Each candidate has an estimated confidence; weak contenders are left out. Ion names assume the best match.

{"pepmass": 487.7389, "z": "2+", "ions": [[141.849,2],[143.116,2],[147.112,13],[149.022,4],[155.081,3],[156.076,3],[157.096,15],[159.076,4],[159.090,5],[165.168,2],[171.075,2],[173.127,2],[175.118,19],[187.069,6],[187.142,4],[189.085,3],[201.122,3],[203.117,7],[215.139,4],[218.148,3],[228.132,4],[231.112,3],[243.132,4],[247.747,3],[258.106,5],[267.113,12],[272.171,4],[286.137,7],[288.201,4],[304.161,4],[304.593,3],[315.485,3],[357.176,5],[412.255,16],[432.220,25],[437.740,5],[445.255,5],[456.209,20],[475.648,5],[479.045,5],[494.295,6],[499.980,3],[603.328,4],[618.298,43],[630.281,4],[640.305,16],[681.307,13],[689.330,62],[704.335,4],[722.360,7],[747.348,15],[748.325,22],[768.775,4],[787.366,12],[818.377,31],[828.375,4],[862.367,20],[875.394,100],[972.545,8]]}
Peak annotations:
ion	m/z
b2	157.096
internal GE-CO	159.076
imm. W	159.090
y1	175.118
internal GE	187.069
internal QE	258.106
b3	286.137
y2	304.161
b4	357.176
y3	432.220
y4	618.298
y5	689.330
y6	818.377
y7	875.394
Candidate: VGEAWQER
How sure: 99%
Theoretical neutral mass: 973.4617 Da
Intensity explained: 53%
Backbone bonds with an ion: 7 of 7
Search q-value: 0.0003
Source protein: Zinc finger protein 185 (ZNF185, O15231)
Organism: Homo sapiens
Observed mass: 973.463 Da
Residues the ladder does not order: none

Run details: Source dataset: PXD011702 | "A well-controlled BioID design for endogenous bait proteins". The sample analysed here came from Homo sapiens. Sample details: strain: HCT116; material: cells; treatment: doxorubicin and biotin; dose: doxorubicin 1 µM; biotin 50 µM; time: 24 h; medium: McCoy's 5A with dialyzed FBS; extract: streptavidin enrichment of biotinylated proteins. Protein cleavage by trypsin. Mass spectrometer: Q Exactive. Processing: isotope clusters collapsed and converted to charge 1; other peaks left as measured.